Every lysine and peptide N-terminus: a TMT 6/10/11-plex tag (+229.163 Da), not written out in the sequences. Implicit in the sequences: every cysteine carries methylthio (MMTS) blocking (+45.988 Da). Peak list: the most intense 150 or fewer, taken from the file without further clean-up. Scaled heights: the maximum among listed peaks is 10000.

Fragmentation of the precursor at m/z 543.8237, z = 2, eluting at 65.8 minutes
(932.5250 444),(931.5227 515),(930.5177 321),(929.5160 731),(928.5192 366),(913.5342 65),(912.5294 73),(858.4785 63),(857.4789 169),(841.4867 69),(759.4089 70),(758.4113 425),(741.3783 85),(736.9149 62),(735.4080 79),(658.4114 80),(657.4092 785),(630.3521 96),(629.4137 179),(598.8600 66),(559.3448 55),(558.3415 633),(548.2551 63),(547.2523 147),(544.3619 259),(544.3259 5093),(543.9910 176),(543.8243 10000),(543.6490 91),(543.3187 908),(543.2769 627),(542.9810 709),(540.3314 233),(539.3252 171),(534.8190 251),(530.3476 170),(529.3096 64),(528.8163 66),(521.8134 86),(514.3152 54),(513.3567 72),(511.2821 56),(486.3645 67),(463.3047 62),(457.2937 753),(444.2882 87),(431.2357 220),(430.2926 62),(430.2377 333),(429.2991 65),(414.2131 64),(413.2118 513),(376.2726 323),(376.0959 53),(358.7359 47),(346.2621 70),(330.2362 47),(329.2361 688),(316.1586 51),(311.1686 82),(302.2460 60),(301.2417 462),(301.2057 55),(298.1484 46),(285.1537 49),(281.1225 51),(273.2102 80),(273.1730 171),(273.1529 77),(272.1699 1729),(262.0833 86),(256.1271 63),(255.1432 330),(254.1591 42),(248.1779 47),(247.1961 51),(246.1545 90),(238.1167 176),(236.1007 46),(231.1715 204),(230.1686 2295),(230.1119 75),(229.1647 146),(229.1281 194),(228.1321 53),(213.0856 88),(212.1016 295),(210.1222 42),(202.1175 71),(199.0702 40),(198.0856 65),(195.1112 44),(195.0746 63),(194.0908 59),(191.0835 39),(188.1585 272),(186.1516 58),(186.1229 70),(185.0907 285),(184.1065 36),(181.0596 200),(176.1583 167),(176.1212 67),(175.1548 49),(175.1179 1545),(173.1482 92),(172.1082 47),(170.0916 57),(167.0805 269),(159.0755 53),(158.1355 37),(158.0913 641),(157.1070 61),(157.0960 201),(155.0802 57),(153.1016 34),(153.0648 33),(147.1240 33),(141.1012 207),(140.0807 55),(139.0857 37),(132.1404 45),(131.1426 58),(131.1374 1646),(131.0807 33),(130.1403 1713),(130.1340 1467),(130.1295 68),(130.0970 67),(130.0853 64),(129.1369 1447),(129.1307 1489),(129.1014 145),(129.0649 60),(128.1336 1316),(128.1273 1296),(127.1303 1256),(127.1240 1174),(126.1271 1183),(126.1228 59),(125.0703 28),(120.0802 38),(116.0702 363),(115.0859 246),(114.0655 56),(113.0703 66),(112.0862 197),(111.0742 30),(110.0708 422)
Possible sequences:
- VQTVPSAR: 99%
PTMs: only the fixed ones
Molecular formula: C44[13C]4H84N13[15N]O14
Monoisotopic mass: 1085.6396 Da
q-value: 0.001
Observed mass: 1085.633 Da
Order taken from the database: P5-S6
Assigned peaks: 175.1179 [y1], 246.1545 [y2], 430.2377 [y4], 529.3096 [y5], 630.3521 [y6], 758.4113 [y7], 329.2361 [b1], 457.2937 [b2], 558.3415 [b3], 657.4092 [b4], 841.4867 [b6], 912.5294 [b7], 157.1070 [y1-H2O], 158.0913 [y1-NH3], 229.1281 [y2-NH3], 316.1586 [y3-NH3], 413.2118 [y4-NH3], 741.3783 [y7-NH3], 540.3314 [b3-H2O], 301.2417 [a1], 429.2991 [a2], 530.3476 [a3], 629.4137 [a4], 534.8190 [p-H2O++], 543.8243 [p++], 238.1167 [int(PSA-H2O)], 256.1271 [int(PSA)], 112.0862 [immonium R-NH3], 230.1686 [whole tag], 126.1228 [reporter], 126.1271 [reporter], 127.1240 [reporter], 127.1303 [reporter], 128.1273 [reporter], 128.1336 [reporter], 129.1307 [reporter], 129.1369 [reporter], 130.1295 [reporter], 130.1340 [reporter], 130.1403 [reporter], 131.1374 [reporter], 131.1426 [reporter], 132.1404 [reporter iso1], 176.1212 [y1 iso1], 231.1715 [whole tag iso1], 302.2460 [a1 iso1], 330.2362 [b1 iso1], 414.2131 [y4-NH3 iso1], 544.3259 [p++ iso1], 559.3448 [b3 iso1], 658.4114 [b4 iso1], 759.4089 [y7 iso1], 913.5342 [b7 iso1]

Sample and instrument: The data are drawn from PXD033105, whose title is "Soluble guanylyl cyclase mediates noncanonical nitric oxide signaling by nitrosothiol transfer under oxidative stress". Species in the dataset: Mus musculus and Rattus norvegicus. The proteins were cleaved with trypsin. Run on Q Exactive HF.